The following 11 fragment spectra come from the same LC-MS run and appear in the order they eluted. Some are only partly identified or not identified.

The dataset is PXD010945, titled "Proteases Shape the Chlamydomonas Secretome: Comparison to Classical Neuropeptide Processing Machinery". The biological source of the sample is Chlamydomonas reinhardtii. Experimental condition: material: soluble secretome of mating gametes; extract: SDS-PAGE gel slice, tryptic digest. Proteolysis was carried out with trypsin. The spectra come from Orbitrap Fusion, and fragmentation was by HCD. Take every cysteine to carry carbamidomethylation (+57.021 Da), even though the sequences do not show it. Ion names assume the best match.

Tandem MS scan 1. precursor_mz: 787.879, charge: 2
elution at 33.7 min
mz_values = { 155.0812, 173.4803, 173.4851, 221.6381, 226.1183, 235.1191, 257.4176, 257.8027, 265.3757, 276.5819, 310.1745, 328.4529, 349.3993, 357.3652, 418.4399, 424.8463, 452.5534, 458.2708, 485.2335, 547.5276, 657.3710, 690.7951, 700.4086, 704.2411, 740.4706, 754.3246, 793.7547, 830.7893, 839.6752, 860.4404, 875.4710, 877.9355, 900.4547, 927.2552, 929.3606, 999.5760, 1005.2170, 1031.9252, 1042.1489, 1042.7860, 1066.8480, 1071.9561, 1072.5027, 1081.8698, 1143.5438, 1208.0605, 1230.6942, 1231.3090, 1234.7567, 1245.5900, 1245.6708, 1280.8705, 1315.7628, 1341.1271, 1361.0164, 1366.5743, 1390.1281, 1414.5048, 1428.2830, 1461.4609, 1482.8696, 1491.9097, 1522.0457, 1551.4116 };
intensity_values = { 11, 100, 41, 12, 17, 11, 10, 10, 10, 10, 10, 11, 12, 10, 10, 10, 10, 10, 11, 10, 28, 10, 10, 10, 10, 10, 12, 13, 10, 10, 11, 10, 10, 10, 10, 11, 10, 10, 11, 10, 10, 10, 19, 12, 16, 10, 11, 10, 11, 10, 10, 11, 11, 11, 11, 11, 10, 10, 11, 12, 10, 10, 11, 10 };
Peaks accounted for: b2-H2O = 155.0812; b3-H2O = 226.1183; y2 = 310.1745; b6-H2O = 485.2335; y5 = 657.3710; y7 = 900.4547; y9 = 1072.5027; y10 = 1143.5438
Likeliest peptide: ATASTAGDQDPHIYK (prob. 0.90)
Theoretical neutral mass: 1573.7372 Da
Share of listed intensity explained: 15%
Stretches of unproven order: A1-T5, G7-D8, Q9-D10, P11-I13, Y14-K15

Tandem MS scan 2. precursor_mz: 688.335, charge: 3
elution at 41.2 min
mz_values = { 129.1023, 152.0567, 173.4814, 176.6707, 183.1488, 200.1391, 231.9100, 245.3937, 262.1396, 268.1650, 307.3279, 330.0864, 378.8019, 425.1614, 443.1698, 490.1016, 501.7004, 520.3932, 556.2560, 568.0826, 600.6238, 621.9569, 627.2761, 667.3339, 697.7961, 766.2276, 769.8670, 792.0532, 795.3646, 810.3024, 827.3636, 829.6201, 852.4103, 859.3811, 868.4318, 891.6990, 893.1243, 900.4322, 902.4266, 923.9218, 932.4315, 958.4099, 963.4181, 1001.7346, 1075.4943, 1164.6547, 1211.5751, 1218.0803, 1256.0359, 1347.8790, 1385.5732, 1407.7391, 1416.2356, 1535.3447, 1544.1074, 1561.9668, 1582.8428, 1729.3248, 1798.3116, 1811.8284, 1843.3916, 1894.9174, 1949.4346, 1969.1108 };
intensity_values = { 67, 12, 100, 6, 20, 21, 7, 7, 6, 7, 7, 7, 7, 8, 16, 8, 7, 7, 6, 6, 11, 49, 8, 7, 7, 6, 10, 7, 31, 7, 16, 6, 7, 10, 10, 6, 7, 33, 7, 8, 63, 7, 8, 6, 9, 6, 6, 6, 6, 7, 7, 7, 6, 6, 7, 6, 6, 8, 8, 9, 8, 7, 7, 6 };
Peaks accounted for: y1-H2O = 129.1023; b2 = 200.1391; y2 = 262.1396; y16 3+ = 621.9569; y14-CH4SO 2+ = 795.3646; y14 2+ = 827.3636; y16-CH4SO 2+ = 900.4322; y16-NH3 2+ = 923.9218; y16 2+ = 932.4315; y9 = 1075.4943
Likeliest peptide: AKPIGVM(ox)QM(ox)LDQGERDDK (prob. 0.60)

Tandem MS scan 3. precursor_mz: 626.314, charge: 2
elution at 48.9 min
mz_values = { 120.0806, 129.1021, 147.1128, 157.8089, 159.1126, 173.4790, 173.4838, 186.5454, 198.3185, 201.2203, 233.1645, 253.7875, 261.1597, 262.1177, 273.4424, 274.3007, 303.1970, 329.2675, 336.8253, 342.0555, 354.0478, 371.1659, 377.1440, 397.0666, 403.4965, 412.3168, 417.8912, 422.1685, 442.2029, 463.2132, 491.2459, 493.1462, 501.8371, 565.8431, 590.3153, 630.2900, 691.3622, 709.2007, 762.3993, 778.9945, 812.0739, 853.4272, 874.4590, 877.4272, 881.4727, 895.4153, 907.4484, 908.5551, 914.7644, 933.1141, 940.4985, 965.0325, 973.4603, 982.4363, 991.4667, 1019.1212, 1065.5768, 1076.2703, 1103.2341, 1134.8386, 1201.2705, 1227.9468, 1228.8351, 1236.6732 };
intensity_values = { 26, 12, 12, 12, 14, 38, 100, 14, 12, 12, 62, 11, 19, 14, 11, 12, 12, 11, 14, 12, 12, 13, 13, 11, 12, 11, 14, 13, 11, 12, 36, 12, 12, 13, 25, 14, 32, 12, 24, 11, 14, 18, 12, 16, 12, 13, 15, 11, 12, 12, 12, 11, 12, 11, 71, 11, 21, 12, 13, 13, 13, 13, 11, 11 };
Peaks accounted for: immonium F = 120.0806; y1-H2O = 129.1021; y1 = 147.1128; a2 = 233.1645; b2 = 261.1597; internal-FND = 377.1440; y5 = 491.2459; y6 = 590.3153; y7 = 691.3622; y8 = 762.3993; y9 = 877.4272; y10-H2O = 973.4603; y10 = 991.4667
Likeliest peptide: IFNDATVGSEAK (prob. 0.99)
Theoretical neutral mass: 1250.6143 Da
Share of listed intensity explained: 32%
Stretches of unproven order: I1-F2, G8-A11

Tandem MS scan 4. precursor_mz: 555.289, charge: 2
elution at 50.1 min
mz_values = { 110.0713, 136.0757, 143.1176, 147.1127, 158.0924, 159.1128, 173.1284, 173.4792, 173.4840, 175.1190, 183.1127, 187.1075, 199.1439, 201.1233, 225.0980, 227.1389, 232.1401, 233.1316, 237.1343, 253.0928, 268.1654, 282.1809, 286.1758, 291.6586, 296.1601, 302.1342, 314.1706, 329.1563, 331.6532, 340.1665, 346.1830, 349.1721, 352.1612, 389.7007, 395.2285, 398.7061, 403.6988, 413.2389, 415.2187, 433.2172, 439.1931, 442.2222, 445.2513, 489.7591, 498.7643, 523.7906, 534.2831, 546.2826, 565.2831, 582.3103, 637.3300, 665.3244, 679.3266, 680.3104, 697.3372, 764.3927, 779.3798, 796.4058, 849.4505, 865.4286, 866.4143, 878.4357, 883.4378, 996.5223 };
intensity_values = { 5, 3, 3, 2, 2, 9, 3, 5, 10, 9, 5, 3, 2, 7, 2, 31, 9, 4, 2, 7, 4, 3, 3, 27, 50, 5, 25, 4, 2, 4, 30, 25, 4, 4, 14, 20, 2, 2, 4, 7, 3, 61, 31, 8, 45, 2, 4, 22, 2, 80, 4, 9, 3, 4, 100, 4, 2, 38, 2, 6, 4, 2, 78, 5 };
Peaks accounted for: immonium H = 110.0713; y1-NH3 = 158.0924; internal-SV-CO = 159.1128; internal-LS-CO = 173.1284; y1 = 175.1190; internal-LS-H2O = 183.1127; internal-SV = 187.1075; a2 = 199.1439; internal-LS = 201.1233; internal-DH-CO = 225.0980; b2 = 227.1389; y2 = 232.1401; internal-HV = 237.1343; internal-DH = 253.0928; a3 = 286.1758; y5 2+ = 291.6586; b3-H2O = 296.1601; internal-SVD = 302.1342; b3 = 314.1706; y3-NH3 = 329.1563; y6-H2O 2+ = 340.1665; y3 = 346.1830; y6 2+ = 349.1721; internal-VDH = 352.1612; y7-H2O 2+ = 389.7007; b4-H2O = 395.2285; y7 2+ = 398.7061; b4 = 413.2389; internal-LSVD = 415.2187; y8-H2O 2+ = 433.2172; internal-SVDH = 439.1931; y8 2+ = 442.2222; y4 = 445.2513; y9-H2O 2+ = 489.7591; y9 2+ = 498.7643; prec-H2O 2+ = 546.2826; y5-NH3 = 565.2831; y5 = 582.3103; a6 = 637.3300; b6 = 665.3244; y6-H2O = 679.3266; y6-NH3 = 680.3104; y6 = 697.3372; b7 = 764.3927; y7-NH3 = 779.3798; y7 = 796.4058; y8-H2O = 865.4286; y8-NH3 = 866.4143; b8 = 878.4357; y8 = 883.4378; y9 = 996.5223
Likeliest peptide: (ac)-ALSVDHVNGR (prob. 0.99)
Theoretical neutral mass: 1108.5625 Da
Share of listed intensity explained: 95%
Stretches of unproven order: none

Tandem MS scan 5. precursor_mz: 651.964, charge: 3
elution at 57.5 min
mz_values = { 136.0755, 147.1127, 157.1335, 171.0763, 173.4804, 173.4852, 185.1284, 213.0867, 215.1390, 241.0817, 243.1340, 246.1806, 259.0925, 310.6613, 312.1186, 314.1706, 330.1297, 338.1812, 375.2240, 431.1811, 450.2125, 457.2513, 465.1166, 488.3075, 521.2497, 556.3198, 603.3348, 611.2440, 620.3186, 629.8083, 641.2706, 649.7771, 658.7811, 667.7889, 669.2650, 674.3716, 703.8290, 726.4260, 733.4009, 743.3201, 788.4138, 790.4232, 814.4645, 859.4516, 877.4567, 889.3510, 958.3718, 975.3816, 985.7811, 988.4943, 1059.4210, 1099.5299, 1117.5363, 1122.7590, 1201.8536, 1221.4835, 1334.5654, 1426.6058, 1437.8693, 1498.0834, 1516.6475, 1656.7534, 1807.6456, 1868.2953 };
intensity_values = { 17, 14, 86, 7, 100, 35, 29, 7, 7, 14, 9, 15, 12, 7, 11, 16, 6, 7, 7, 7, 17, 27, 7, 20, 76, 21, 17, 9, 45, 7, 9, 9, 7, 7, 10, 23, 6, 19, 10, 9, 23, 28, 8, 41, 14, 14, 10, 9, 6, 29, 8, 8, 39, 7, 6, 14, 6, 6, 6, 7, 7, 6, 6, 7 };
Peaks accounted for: immonium Y = 136.0755; y5 2+ = 310.6613; y3 = 450.2125; y4-CH4SO = 457.2513; y4 = 521.2497; y5-CH4SO = 556.3198; b12 2+ = 611.2440; y5 = 620.3186; a6 = 641.2706; b13-H2O 2+ = 658.7811; b13 2+ = 667.7889; b6 = 669.2650; y7-CH4SO = 726.4260; y6 = 733.4009; y7 = 790.4232; y8-H2O = 859.4516; y8 = 877.4567; b8 = 889.3510; b9-H2O = 958.3718; b10-H2O = 1059.4210; b12 = 1221.4835; b13 = 1334.5654
Likeliest peptide: MDEHGVGYSTSGLVAQM(ox)R (prob. 0.90)
Theoretical neutral mass: 1952.8720 Da
Share of listed intensity explained: 38%
Stretches of unproven order: M1-V6, G7-Y8, S9-T10, Q16-R18

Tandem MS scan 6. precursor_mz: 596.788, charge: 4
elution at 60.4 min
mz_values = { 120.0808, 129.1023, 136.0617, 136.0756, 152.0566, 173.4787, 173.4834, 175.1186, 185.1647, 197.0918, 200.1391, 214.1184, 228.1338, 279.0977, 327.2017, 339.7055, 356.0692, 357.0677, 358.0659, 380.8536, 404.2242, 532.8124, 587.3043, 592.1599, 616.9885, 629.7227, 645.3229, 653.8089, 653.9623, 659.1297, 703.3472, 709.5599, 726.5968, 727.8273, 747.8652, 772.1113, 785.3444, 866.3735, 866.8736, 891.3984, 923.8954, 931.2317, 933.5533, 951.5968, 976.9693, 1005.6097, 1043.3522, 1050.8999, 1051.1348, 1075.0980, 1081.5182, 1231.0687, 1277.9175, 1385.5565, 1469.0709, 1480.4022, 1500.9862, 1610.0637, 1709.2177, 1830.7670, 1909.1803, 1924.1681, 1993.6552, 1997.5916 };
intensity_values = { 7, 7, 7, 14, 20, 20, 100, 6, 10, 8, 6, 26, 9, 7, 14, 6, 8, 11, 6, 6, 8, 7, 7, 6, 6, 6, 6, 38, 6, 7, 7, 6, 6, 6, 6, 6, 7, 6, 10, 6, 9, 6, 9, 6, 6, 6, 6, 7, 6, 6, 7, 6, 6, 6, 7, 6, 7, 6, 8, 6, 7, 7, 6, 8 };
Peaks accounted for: y1-H2O = 129.1023; immonium Y = 136.0756; b2-NH3 = 197.0918; b2 = 214.1184; b3 = 327.2017; y12 2+ = 653.8089; y15 2+ = 866.3735; b15-NH3 2+ = 866.8736
Likeliest peptide: VNIVINYDM(ox)PESDDKSKGESK (prob. 0.60)

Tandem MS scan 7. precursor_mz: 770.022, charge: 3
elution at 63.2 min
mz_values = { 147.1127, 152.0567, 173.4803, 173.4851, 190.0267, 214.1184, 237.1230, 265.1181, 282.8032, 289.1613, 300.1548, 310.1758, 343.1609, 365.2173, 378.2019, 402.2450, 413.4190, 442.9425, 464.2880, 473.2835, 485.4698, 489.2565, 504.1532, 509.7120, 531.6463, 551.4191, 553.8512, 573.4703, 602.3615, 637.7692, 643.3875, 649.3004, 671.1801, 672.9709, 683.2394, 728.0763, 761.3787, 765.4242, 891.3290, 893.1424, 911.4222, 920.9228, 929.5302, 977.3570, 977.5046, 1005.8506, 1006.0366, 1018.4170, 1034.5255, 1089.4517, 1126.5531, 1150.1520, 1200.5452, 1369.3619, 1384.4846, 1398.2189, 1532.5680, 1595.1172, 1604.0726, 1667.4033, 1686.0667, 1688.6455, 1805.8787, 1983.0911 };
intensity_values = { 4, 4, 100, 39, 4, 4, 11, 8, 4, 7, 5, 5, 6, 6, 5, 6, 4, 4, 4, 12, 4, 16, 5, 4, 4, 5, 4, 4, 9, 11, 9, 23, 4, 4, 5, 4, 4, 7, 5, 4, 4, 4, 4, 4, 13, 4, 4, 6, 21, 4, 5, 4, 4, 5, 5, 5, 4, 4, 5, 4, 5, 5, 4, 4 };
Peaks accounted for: b3 = 214.1184; b4 = 343.1609; y3 = 402.2450; y8 2+ = 489.2565; y5 = 602.3615; y6 = 765.4242; y8 = 977.5046; b11 = 1018.4170; y9 = 1034.5255; b12 = 1089.4517
Likeliest peptide: AAAEVM(ox)DGEGAANAGPDYSIVQR (prob. 0.90)
Theoretical neutral mass: 2307.0437 Da
Share of listed intensity explained: 18%
Stretches of unproven order: V5-A11, N13-A14, P16-D17, S19-I20, V21-R23

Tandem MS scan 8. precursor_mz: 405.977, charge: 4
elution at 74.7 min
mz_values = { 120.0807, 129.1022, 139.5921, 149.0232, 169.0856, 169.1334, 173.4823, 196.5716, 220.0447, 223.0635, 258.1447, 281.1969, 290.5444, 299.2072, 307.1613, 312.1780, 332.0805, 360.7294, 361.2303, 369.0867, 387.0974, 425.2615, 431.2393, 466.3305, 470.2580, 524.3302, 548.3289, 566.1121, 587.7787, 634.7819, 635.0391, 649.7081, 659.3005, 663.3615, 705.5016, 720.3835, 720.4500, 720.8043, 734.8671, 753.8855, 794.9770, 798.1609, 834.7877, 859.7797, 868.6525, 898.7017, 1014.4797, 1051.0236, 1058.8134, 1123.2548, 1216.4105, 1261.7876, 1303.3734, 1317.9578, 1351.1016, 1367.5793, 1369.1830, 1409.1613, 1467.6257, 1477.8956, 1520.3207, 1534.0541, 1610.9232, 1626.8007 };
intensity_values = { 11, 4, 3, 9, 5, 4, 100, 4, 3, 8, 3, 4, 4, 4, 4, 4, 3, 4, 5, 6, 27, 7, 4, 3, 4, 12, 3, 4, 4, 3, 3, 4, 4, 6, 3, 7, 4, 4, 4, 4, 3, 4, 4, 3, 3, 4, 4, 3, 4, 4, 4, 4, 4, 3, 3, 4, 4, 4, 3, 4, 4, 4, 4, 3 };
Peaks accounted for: immonium F = 120.0807; b3-H2O = 281.1969; b3 = 299.2072; y2 = 312.1780; y6 2+ = 360.7294; y3 = 425.2615; y4 = 524.3302; y6 = 720.4500
Likeliest peptide: GKLPDFNEPVVLHR (prob. 0.90)
Theoretical neutral mass: 1619.8784 Da
Share of listed intensity explained: 13%
Stretches of unproven order: G1-L3, P4-E8, P9-V10, H13-R14

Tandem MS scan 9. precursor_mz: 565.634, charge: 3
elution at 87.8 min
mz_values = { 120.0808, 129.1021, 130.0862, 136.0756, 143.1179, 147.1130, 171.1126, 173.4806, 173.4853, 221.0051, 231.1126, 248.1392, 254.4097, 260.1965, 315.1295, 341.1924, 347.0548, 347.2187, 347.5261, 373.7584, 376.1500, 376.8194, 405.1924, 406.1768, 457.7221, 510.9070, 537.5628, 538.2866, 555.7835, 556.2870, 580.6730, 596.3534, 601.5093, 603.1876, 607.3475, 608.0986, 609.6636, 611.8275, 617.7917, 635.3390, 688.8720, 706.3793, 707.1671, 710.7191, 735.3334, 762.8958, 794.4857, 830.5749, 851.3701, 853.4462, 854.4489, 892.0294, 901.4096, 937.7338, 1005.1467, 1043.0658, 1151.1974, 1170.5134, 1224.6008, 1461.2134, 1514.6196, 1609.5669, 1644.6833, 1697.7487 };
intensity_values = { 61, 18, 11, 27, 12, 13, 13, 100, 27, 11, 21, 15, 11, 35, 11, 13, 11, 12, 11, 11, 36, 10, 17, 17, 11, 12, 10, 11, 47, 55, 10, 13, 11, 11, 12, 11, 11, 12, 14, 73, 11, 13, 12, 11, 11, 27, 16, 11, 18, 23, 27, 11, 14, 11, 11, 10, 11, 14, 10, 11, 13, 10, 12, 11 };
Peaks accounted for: y1-H2O = 129.1021; y1-NH3 = 130.0862; a2 = 143.1179; y1 = 147.1130; b2 = 171.1126; y3 = 341.1924; y6 = 596.3534; y15 2+ = 762.8958; y8 = 794.4857; b9 = 901.4096
Likeliest peptide: VADQVDAAMVVLAAHGK (prob. 0.90)
Theoretical neutral mass: 1693.8821 Da
Share of listed intensity explained: 13%
Stretches of unproven order: V1-A2, D3-M9, L12-A14, H15-G16

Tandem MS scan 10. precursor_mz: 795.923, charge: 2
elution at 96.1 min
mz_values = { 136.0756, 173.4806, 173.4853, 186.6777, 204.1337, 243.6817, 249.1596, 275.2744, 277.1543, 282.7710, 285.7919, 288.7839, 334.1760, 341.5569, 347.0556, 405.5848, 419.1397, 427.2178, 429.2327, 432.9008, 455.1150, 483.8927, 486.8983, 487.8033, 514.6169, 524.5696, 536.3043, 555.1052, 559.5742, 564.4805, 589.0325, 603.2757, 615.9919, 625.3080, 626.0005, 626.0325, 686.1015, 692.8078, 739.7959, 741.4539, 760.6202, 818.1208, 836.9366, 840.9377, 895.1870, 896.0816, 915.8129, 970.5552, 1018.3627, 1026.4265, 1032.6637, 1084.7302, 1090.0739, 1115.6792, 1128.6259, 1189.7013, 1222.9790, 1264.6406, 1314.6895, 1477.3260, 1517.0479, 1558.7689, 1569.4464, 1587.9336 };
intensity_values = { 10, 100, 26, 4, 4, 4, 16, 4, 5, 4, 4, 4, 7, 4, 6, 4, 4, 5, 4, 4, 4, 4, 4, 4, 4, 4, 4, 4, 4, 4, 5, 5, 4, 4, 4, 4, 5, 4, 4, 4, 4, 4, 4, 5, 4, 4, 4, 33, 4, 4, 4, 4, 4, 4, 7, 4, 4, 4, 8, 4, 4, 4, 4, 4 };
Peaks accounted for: immonium Y = 136.0756; y2 = 204.1337; a2 = 249.1596; b2 = 277.1543; b3 = 334.1760; internal-PITD = 427.2178; internal-ITDV = 429.2327; y10 2+ = 536.3043; b6-H2O = 603.2757; y9 = 970.5552; y11 = 1128.6259; y13 = 1314.6895
Likeliest peptide: LYGEGTPITDVLQGK (prob. 0.90)
Theoretical neutral mass: 1589.8301 Da
Share of listed intensity explained: 25%
Stretches of unproven order: L1-Y2, P7-Q13, G14-K15

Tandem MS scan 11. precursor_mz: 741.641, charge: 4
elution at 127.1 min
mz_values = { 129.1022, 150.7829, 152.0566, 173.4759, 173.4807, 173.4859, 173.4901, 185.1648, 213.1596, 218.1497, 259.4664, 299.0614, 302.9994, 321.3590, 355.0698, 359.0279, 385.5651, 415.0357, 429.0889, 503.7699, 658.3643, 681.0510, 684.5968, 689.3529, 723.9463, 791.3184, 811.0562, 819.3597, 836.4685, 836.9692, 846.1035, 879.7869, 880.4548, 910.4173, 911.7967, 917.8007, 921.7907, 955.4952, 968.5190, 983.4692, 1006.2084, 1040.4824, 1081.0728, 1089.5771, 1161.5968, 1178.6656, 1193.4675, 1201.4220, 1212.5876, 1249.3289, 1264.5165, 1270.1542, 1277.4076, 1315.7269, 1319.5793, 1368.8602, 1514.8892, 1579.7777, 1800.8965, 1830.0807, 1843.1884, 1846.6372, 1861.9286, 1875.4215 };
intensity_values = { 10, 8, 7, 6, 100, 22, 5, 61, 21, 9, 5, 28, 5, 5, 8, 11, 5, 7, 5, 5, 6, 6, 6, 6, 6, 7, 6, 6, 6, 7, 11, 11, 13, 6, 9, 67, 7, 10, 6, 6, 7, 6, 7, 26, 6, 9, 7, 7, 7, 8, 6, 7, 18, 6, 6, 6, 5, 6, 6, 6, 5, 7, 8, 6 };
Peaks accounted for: y1-H2O = 129.1022; a2 = 185.1648; b2 = 213.1596; y2 = 218.1497; y11 2+ = 658.3643; y15 2+ = 836.4685; y15 2+ iso1 = 836.9692; y22 3+ = 846.1035; y23 3+ = 879.7869; y24 3+ = 917.8007; y25 3+ = 955.4952; y19-NH3 2+ = 1081.0728; y19 2+ = 1089.5771; y10 = 1178.6656; y11 = 1315.7269
Likeliest peptide: VINTDDKPFDFTAALHTYIEVLEIAK (prob. 0.90)
Theoretical neutral mass: 2962.5328 Da
Share of listed intensity explained: 37%
Stretches of unproven order: D5-K7, P8-F11, T12-L15, T17-I24, A25-K26